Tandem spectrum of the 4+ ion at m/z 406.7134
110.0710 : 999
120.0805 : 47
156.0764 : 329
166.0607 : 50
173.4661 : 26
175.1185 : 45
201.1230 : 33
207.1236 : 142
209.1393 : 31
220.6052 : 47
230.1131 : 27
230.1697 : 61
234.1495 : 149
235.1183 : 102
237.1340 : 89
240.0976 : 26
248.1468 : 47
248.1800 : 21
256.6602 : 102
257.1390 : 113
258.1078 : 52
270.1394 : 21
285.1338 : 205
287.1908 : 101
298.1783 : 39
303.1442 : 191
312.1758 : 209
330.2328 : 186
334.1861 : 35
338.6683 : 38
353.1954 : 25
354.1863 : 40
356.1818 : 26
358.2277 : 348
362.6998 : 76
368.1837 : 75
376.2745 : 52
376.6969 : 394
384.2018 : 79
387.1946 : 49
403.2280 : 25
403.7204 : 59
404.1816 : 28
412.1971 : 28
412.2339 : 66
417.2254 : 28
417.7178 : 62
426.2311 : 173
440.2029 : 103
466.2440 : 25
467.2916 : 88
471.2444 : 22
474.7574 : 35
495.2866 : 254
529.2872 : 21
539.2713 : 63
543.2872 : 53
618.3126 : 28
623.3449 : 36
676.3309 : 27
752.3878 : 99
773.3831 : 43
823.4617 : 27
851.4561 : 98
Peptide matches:
1) [TMT6plex]-GAHQEVPHVHFH [99%]
Modifications: a TMT 6/10/11-plex tag on the N-terminus | Molecular formula: C71[13C]4H107N22[15N]O18 | Calculated monoisotopic mass: 1622.8269 Da | Error: -1.5 ppm | Matched intensity: 84% | From protein: Adenosine 5'-monophosphoramidase HNT1 (CTHT_0017560, G0S2K6) | Position in protein: 89-100 | Cleavage: one end was not made by the enzyme | Residues the ladder does not order: none
Peak identities: y(1) 156.0764 | y(2) 303.1442 | y(3) 440.2029 | y(3)++ 220.6052 | y(4) 539.2713 | y(4)++ 270.1394 | y(5) 676.3309 | y(5)++ 338.6683 | y(6) 773.3831 | y(6)++ 387.1946 | b(1) 287.1908 | b(2) 358.2277 | b(3) 495.2866 | b(3)++ 248.1468 | b(4) 623.3449 | b(4)++ 312.1758 | b(5) 752.3878 | b(5)++ 376.6969 | b(6) 851.4561 | b(6)++ 426.2311 | b(7)++ 474.7574 | b(8)++ 543.2872 | y(2)-H2O 285.1338 | b(5)-NH3++ 368.1837 | b(6)-H2O++ 417.2254 | b(6)-NH3++ 417.7178 | b(7)-NH3++ 466.2440 | a(2) 330.2328 | a(3) 467.2916 | a(6) 823.4617 | internal PH-CO 207.1236 | internal HV-CO 209.1393 | internal QE-CO 230.1131 | internal PH 235.1183 | internal HV 237.1340 | internal QE-H2O 240.0976 | internal QE 258.1078 | internal VPH 334.1861 | internal VHF 384.2018 | internal PHVH 471.2444 | internal PHVHF 618.3126 | imm(H) 110.0710 | imm(F) 120.0805 | tag ion 230.1697

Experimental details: Organism: Thermochaetoides thermophila. Recorded for this sample: strain: CGMCC 3.17990; material: mycelium; medium: CCM medium; time: 3 days growth; temperature: 30, 50 and 55 °C mixed in one TMT set; fraction: 14. Peptides were generated by digestion with trypsin. MS instrument: Q Exactive Plus | fragmentation: HCD.